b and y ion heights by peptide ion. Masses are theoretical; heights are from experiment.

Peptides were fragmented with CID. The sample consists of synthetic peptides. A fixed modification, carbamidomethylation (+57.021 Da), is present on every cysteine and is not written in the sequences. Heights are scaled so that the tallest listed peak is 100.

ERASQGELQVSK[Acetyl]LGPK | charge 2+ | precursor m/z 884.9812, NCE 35
286.151	7.0% b2
301.187	26.0% y3
357.188	4.0% b3
414.271	27.0% y4
506.314	3.0% y9²⁺
549.781	2.0% b10²⁺
570.835	3.0% y10²⁺
572.279	9.0% b5
584.377	23.0% y5
593.297	4.0% b11²⁺
599.346	2.0% y11²⁺
629.300	15.0% b6
663.375	3.0% y12²⁺
671.409	71.0% y6
678.349	4.0% b12²⁺
706.891	1.0% y13²⁺
734.891	3.0% b13²⁺
742.409	1.0% y14²⁺
758.343	38.0% b7
763.402	7.0% b14²⁺
770.477	48.0% y7
811.928	14.0% b15²⁺
820.460	94.0% y15²⁺
871.427	25.0% b8
898.536	24.0% y8
999.485	30.0% b9
1011.620	57.0% y9
1098.554	58.0% b10
1140.662	6.0% y10
1185.586	24.0% b11
1197.684	28.0% y11
1325.742	9.0% y12
1355.691	46.0% b12
1412.774	8.0% y13
1468.775	100.0% b13
1483.812	13.0% y14
1525.797	66.0% b14
1622.850	6.0% b15
1639.913	2.0% y15

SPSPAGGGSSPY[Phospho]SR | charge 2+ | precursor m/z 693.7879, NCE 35
262.151	2.0% y2
272.124	4.0% b3
440.214	7.0% b5
497.235	4.0% b6
505.181	2.0% y3
509.703	3.0% y10²⁺
554.257	3.0% b7
558.229	84.0% y11²⁺
602.233	100.0% y4
611.278	5.0% b8
650.272	9.0% y13²⁺
689.265	5.0% y5
776.297	9.0% y6
785.342	5.0% b10
833.319	12.0% y7
890.340	14.0% y8
947.362	34.0% y9
1018.399	8.0% y10
1115.452	22.0% y11
1125.425	2.0% b12
1202.484	5.0% y12
1212.457	2.0% b13

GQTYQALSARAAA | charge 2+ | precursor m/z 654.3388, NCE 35
186.087	1.0% b2
232.129	4.0% y3
287.135	9.0% b3
388.230	26.0% y4
429.743	1.0% y9²⁺
450.198	4.0% b4
459.267	26.0% y5
511.275	3.0% y10²⁺
538.778	15.0% b10²⁺
546.299	63.0% y6
561.799	8.0% y11²⁺
574.296	57.0% b11²⁺
578.257	14.0% b5
609.815	100.0% b12²⁺
625.828	16.0% y12²⁺
659.383	9.0% y7
730.421	27.0% y8
762.378	27.0% b7
849.410	14.0% b8
858.479	23.0% y9
920.447	13.0% b9
1021.543	13.0% y10
1076.548	22.0% b10
1122.590	14.0% y11
1147.585	8.0% b11